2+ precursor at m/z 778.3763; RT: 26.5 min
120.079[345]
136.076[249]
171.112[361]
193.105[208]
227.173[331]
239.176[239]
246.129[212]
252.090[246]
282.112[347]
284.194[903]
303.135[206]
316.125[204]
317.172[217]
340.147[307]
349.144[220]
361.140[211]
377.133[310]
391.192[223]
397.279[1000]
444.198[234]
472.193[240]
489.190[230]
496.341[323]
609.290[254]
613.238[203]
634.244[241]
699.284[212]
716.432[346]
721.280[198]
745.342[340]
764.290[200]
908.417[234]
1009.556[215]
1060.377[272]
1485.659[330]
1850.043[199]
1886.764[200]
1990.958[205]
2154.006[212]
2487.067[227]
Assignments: 1060.377 [y11]; 171.112 [b2 +AV]; 284.194 [b3 +L]; 397.279 [b4 +L]; 496.341 [b5 +V]; 716.432 [b7 +GY]; 136.076 [Y immonium]
Peptide: AVLLVGYGTDSASGMD
Conf.: probable, 90%
Modifications: none
Formula: C66H106N16O25S
Calculated mass: 1554.7236 Da
Bonds covered: 5 of 15
Source protein: Dipeptidyl peptidase 1 (CTSC, P53634)
Measured neutral mass: 1554.738 Da
Residues whose order the peaks leave open: A1-V2, G6-Y7, G8-D16

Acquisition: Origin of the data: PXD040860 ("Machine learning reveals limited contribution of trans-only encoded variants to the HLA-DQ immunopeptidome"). Taxon: Homo sapiens. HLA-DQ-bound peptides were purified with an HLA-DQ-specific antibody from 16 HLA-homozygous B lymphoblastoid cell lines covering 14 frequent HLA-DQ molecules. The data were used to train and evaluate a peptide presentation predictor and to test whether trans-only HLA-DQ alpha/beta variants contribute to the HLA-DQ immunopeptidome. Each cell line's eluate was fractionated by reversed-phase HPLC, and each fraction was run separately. Sample details: run type: fraction series; strain: IHW09061; material: HLA-homozygous B lymphoblastoid cells; medium: RPMI with 15% fetal bovine serum and sodium pyruvate; extract: HLA-DQ-bound peptides (SPVL3 antibody affinity eluate); fraction: RP-HPLC fraction 22. Sample preparation did not include digestion with a protease. Data acquired on TripleTOF 5600.